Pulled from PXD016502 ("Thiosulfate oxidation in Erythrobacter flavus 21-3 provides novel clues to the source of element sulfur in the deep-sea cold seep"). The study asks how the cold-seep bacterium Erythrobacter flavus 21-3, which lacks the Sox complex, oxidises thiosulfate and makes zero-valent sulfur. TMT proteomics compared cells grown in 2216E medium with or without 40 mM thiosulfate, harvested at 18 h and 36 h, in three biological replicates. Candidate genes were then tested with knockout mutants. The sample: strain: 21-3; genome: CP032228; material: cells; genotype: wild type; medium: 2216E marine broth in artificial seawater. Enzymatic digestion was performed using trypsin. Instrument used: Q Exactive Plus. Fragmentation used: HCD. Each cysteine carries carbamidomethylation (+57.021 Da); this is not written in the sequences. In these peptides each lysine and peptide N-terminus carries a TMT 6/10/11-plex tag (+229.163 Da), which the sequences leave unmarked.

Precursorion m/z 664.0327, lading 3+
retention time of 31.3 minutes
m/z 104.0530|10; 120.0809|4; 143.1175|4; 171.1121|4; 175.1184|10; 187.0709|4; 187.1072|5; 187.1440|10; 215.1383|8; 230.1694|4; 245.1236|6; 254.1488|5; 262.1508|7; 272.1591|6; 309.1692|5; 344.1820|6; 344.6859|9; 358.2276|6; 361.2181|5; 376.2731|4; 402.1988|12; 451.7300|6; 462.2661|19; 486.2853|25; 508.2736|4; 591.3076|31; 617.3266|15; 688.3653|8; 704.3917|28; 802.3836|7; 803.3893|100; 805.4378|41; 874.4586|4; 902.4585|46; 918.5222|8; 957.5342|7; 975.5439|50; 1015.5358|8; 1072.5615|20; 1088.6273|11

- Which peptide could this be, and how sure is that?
  QQMADVLGLTIETVSR [secure]

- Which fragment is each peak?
  175.1184: y1 +R, 262.1508: y2 +S, 361.2181: y3 +V, 462.2661: y4 +T, 591.3076: y5 +E, 704.3917: y6 +I, 805.4378: y7 +T, 918.5222: y8 +L, 975.5439: y9 +G, 1088.6273: y10 +L, 358.2276: b1 +Q, 486.2853: b2 +Q, 617.3266: b3 +M, 688.3653: b4 +A, 803.3893: b5 +D, 902.4585: b6 +V, 1015.5358: b7 +L, 1072.5615: b8 +G, 245.1236: y2-NH3, 344.1820: y6-NH3++, 957.5342: y9-H2O, 874.4586: a6, 143.1175: internal-LG-CO, 171.1121: internal-LG, 187.0709: internal-AD, 187.1072: internal-VS, 187.1440: internal-LT-CO, 215.1383: internal-LT, 254.1488: internal-GLT-H2O, 272.1591: internal-GLT, 104.0530: imm. M, 230.1694: cleaved tag